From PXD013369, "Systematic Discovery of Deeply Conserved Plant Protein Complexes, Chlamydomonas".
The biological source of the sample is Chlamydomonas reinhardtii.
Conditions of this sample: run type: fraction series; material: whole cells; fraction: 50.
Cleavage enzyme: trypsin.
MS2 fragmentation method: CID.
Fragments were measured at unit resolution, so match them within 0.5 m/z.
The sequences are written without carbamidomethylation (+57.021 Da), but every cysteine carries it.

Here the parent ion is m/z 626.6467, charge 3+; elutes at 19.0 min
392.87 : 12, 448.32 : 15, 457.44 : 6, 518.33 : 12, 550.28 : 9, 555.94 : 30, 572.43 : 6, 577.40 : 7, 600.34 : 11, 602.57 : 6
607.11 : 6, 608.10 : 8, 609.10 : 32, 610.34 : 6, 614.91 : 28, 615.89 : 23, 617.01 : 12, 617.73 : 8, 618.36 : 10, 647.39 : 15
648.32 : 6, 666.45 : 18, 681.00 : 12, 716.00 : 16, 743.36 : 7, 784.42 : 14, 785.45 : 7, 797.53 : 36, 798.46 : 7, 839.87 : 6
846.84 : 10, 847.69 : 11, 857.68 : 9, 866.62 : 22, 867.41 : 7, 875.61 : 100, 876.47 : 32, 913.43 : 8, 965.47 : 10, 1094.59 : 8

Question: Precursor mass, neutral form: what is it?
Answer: 1876.918 Da, obtained as 3 × (m/z − 1.00728).

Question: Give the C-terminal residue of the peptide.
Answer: K, that is, lysine.

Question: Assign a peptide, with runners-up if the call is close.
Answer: KGVYVTSTEEHELNGSK (prob. 0.99)

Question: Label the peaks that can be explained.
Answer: y16++ = 875.61 | y14++ = 797.53 | b16++ or y16-H2O++ = 866.62 | y12++ = 666.45 | y13++ = 716.00 | y6 = 647.39 | b4 = 448.32 | y7 = 784.42 | y5 = 518.33 | b12++ = 681.00 | y7++ = 392.87 | y15++ = 846.84 | b9 = 965.47 | y8 = 913.43 | b10 = 1094.59 | y8++ = 457.44 | y10++ = 572.43

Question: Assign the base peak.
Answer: Ion: y16++. m/z: 875.61. Corresponds to the last 16 residues (GVYVTSTEEHELNGSK), charge 2+.

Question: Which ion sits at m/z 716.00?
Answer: m/z 716.00 is labelled y13++, which refers to the last 13 residues (VTSTEEHELNGSK), charge 2+.